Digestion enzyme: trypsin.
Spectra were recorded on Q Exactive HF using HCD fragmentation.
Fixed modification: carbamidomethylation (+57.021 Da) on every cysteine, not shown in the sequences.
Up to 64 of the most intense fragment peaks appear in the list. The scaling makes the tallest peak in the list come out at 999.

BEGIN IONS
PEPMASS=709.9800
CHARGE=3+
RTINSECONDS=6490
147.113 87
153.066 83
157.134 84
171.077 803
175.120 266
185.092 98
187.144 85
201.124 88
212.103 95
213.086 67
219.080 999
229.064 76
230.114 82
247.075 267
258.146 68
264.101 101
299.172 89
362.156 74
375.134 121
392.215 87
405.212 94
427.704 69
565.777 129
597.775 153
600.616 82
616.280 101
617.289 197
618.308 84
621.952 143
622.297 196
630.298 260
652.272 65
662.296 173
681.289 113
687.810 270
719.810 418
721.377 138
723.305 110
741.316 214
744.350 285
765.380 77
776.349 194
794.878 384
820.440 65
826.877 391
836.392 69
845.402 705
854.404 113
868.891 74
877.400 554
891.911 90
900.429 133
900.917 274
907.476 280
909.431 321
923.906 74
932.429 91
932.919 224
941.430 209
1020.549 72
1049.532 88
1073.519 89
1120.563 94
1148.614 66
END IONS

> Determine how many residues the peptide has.
Its length is 17 residues.

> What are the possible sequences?
DMQTTIDELREDM(+15.99)ETER - firm, 99%

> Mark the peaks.
a2 (219.080); y14-CH4SO++ (845.402); y14++ (877.400); y11++ (719.810); y13++ (826.877); y13-CH4SO++ (794.878); y15-CH4SO++ (909.431); y12-CH4SO++ (744.350); y11-CH4SO++ (687.810); b2 (247.075); y1 (175.120); y10-CH4SO++ (630.298); y15-NH3++ (932.919); y15++ (941.430); y5-CH4SO (617.289); y12++ (776.349); y10++ (662.296); y9++ (597.775); y9-CH4SO++ (565.777); b3 (375.134); y5 (681.289); y3 (405.212); y15-H2O++ (932.429); b2-H2O (229.064); y14-NH3++ (868.891)

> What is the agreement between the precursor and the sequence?
Since the calculated m/z is 709.9771, the error works out to +4.0 ppm.

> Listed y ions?
y1, y3, y5, y9, y10, y11, y12, y13, y14 and y15.

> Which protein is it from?
Myosin-11 (nmy-1, Q20641, Caenorhabditis elegans), residues 1114 to 1130.